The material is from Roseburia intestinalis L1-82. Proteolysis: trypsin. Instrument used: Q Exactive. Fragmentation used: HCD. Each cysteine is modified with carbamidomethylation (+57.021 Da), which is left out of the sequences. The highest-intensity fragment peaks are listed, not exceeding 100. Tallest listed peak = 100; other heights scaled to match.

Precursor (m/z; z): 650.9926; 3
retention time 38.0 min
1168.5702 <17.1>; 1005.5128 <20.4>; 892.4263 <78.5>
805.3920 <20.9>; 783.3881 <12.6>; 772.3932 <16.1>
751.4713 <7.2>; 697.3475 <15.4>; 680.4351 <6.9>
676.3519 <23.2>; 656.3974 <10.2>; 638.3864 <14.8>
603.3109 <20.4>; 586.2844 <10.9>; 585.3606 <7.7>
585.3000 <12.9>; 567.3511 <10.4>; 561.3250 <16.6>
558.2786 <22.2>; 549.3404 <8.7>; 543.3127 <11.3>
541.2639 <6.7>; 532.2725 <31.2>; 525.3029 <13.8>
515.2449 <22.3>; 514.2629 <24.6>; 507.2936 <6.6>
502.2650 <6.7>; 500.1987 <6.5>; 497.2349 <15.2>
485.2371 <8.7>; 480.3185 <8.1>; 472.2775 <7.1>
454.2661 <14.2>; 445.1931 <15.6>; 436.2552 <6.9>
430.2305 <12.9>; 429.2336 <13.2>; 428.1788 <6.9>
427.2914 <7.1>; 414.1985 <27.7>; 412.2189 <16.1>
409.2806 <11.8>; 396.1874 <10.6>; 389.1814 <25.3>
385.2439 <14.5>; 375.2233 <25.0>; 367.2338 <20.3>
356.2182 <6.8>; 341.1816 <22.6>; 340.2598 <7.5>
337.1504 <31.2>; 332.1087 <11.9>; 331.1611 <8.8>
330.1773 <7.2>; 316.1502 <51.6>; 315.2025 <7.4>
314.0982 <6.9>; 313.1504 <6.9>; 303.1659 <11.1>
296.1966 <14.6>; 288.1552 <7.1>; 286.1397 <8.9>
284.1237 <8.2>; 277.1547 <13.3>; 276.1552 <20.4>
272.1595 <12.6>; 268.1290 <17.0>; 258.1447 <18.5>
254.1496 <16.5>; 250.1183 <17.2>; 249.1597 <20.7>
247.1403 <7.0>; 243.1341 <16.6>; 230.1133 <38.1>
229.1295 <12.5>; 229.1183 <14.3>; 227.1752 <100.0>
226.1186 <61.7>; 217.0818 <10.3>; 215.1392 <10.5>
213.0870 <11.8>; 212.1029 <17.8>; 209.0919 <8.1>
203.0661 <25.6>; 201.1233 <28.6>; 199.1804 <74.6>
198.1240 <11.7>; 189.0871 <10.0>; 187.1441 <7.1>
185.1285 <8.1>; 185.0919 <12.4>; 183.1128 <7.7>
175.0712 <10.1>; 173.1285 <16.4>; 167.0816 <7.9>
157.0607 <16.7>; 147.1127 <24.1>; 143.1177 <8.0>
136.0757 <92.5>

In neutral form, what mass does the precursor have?
1949.956 Da; that is (m/z − 1.00728) times 3.

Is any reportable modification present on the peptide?
No, nothing to report.

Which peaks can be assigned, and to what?
- 147.1127: y1
- 276.1552: y2
- 375.2233: y3
- 561.3250: y5
- 676.3519: y6
- 805.3920: y7
- 892.4263: y8
- 1005.5128: y9
- 1168.5702: y10
- 697.3475: y12++
- 203.0661: b2
- 316.1502: b3
- 429.2336: b4
- 558.2786: b5
- 783.3881: b7
- 258.1447: y2-H2O
- 543.3127: y5-H2O
- 272.1595: y5-H2O++
- 175.0712: a2
- 288.1552: a3
- 314.0982: internal SED-H2O
- 332.1087: internal SED
- 356.2182: internal IIE
- 389.1814: internal PQY
- 445.1931: internal LSED
- 502.2650: internal PQYL
- 136.0757: immonium Y

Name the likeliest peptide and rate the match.
SDIIEPQYLSEDSVVEK [very high, 99%]

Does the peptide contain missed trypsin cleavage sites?
Count: 0.

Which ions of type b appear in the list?
b2, b3, b4, b5 and b7.

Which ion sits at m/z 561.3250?
The m/z 561.3250 peak is y5, meaning the last 5 residues (SVVEK), charge 1+.

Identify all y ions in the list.
y1, y2, y3, y5, y6, y7, y8, y9, y10 and y12.